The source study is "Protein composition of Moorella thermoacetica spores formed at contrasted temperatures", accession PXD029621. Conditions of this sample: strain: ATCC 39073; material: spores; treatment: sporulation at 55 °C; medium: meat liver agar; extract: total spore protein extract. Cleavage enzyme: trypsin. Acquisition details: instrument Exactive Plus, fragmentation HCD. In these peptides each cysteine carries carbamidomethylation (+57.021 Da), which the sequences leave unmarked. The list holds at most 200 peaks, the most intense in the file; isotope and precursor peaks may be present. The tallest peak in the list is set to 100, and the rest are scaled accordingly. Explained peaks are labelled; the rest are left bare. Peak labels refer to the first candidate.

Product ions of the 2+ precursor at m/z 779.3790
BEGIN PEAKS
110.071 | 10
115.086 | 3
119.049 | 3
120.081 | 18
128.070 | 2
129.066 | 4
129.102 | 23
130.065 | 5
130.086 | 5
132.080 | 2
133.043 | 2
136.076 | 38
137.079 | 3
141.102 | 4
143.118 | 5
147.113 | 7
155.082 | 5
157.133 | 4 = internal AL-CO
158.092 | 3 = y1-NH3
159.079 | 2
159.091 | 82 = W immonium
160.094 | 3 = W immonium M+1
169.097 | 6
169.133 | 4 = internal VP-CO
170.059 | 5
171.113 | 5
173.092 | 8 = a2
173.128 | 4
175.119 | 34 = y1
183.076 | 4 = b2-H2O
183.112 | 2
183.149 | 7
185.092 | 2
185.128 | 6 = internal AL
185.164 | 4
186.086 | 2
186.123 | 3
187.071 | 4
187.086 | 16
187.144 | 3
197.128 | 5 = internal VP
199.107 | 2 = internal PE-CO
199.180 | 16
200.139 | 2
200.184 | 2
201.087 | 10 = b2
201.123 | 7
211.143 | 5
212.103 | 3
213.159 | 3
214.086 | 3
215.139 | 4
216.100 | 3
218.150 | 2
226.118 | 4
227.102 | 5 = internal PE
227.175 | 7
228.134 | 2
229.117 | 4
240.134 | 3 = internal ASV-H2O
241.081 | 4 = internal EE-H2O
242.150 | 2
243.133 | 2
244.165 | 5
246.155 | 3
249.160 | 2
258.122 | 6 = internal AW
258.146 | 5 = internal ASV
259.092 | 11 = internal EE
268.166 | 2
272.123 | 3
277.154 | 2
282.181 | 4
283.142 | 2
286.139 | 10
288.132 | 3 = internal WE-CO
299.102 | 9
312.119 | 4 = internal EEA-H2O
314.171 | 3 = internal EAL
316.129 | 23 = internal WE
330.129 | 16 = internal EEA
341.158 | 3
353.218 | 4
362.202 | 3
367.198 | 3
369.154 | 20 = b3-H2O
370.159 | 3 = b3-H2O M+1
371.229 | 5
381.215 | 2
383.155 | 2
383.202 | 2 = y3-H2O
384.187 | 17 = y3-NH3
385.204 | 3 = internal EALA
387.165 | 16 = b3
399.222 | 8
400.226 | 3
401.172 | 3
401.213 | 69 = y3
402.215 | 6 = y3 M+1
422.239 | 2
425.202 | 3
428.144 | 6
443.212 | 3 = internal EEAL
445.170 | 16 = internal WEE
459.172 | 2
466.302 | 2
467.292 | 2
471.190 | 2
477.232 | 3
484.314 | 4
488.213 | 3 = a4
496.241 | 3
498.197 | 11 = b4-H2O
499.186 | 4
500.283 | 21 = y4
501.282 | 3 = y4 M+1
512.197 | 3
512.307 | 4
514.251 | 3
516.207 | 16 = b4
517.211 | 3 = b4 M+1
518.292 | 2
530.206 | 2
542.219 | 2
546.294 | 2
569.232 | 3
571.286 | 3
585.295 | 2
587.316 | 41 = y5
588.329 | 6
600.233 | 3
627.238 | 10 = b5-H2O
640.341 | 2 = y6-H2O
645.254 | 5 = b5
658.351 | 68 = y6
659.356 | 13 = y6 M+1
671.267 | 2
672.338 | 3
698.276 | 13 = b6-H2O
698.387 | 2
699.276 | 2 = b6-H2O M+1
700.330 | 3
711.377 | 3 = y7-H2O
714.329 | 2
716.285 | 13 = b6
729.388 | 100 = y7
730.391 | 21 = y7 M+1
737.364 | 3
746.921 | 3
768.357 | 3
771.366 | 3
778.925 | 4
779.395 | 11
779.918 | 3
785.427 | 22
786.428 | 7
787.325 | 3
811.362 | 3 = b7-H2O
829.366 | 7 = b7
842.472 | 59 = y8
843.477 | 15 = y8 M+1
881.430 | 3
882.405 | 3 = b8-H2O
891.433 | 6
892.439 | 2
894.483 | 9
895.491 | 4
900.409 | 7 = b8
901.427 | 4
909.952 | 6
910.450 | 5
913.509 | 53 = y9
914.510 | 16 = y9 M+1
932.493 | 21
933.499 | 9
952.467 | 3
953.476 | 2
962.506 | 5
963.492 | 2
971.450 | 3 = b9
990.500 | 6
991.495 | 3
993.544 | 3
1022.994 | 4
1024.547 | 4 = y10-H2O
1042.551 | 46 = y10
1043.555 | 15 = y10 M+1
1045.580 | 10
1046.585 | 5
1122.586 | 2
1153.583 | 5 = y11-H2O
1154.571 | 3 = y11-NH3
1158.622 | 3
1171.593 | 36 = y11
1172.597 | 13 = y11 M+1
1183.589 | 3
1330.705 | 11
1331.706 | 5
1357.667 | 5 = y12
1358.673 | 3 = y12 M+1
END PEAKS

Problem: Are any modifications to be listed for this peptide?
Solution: Modifications to report: none.

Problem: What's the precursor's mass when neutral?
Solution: Mass (neutral) 1556.743 Da, computed as (m/z − 1.00728) × 2.

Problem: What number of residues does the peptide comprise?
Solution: Length: 14 residues.

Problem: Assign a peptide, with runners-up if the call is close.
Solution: EAWEEALAASVPER, 0.99